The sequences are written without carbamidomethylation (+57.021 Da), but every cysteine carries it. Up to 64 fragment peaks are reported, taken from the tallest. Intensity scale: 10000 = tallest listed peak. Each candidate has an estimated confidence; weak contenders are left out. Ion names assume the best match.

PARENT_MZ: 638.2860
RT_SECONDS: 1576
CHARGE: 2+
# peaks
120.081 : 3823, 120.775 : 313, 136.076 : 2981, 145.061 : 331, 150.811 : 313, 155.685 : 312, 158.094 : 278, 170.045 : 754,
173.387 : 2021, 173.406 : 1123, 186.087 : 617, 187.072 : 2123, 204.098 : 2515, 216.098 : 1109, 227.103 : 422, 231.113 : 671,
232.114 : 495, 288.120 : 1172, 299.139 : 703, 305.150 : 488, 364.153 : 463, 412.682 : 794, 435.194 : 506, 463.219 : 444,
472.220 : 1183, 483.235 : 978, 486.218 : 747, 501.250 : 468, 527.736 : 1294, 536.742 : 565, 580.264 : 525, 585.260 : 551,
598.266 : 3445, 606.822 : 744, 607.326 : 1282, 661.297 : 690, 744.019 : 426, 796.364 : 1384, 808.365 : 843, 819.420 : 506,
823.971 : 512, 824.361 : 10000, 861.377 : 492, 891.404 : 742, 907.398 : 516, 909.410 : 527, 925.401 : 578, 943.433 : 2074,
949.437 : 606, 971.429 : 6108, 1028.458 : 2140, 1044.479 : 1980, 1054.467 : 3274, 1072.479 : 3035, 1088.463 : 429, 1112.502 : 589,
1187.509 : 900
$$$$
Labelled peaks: {"y_2": 204.10, "y_3": 305.15, "y_8": 949.44, "y_9": 1112.50, "b_3": 483.24, "b_4": 598.27, "b_6": 824.36, "b_6++": 412.68, "b_7": 971.43, "b_7++": 486.22, "b_8": 1072.48, "b_8++": 536.74, "y_2-H2O": 186.09, "y_2-NH3": 187.07, "y_3-NH3": 288.12, "y_4-NH3": 435.19, "b_8-H2O": 1054.47, "b_8-H2O++": 527.74, "a_2": 299.14, "a_6": 796.36, "a_7": 943.43, "a_8": 1044.48, "int(TN)": 216.10, "int(PE)": 227.10, "imm(F)": 120.08, "imm(Y)": 136.08}
Best candidate: YYRDPEFTNA
How sure: near certain
Alternatives: none close
Modified residues: none; Molecular formula: C58H78N14O19; Calculated monoisotopic mass: 1274.5568 Da; Intensity explained: 71%; Protein: Uncharacterized protein (FEAC_02000, A0A0D8FZ10); Species: Ferrimicrobium acidiphilum; Neutral mass: 1274.557 Da; Order taken from the database: P5-E6, N9-A10

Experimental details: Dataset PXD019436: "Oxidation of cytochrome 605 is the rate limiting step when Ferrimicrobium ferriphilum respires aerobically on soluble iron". Sample: Ferrimicrobium acidiphilum DSM 19497. Conditions of this sample: run type: fraction series; strain: DSM 19497; material: cells; fraction: basic reverse phase fraction 05. The protease used was trypsin. MS instrument: Orbitrap Fusion | fragmentation: HCD.